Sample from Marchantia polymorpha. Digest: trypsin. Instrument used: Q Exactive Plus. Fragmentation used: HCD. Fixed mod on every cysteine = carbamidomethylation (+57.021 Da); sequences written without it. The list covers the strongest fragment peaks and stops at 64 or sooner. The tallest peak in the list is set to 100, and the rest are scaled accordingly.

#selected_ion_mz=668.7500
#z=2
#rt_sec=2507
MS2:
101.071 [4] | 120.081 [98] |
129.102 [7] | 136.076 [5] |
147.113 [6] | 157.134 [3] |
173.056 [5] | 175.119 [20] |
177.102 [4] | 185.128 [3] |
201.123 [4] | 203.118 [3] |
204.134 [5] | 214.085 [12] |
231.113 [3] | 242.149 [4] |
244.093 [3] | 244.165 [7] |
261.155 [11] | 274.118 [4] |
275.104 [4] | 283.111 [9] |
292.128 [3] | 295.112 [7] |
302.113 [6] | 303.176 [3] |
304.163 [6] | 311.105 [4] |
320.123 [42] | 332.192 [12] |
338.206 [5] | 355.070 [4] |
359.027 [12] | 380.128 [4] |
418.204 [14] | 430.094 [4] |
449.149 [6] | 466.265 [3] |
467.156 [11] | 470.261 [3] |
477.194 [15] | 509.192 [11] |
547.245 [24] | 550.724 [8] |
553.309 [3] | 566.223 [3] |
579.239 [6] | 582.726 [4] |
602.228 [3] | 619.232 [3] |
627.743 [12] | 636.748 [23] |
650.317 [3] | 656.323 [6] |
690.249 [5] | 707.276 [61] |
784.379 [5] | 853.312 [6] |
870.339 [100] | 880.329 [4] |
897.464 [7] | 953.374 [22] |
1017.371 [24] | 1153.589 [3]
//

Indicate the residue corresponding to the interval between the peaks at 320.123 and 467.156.
The difference is 147.033, which corresponds to methionine (M) with oxidation, residue mass 147.035.

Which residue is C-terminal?
That is arginine (R).

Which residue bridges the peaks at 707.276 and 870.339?
Gap 163.063: tyrosine (Y), residue mass 163.063.

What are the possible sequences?
  DGFM(+15.99)YCENER (almost certain)

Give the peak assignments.
ion	m/z
immonium F	120.081
immonium Y	136.076
b2+	173.056
y1+	175.119
int. EN	244.093
int. M(+15.99)Y-CO	283.111
a3+	292.128
int. FM(+15.99)	295.112
b3-H2O+	302.113
y2+	304.163
int. M(+15.99)Y	311.105
b3+	320.123
y3+	418.204
b4-H2O+	449.149
b4+	467.156
y7-CH4SO++	477.194
y7++	509.192
y4+	547.245
y8-CH4SO++	550.724
b5-CH4SO+	566.223
y8++	582.726
y9-H2O++	602.228
p-CH4SO++	636.748
y5-NH3+	690.249
y5+	707.276
y6-NH3+	853.312
y6+	870.339
y7-CH4SO+	953.374
y7+	1017.371

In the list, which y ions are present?
y1, y2, y3, y4, y5, y6, y7 and y8.

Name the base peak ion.
The ion at m/z 870.339 is y6+, corresponding to the last 6 residues (YCENER), charge 1+.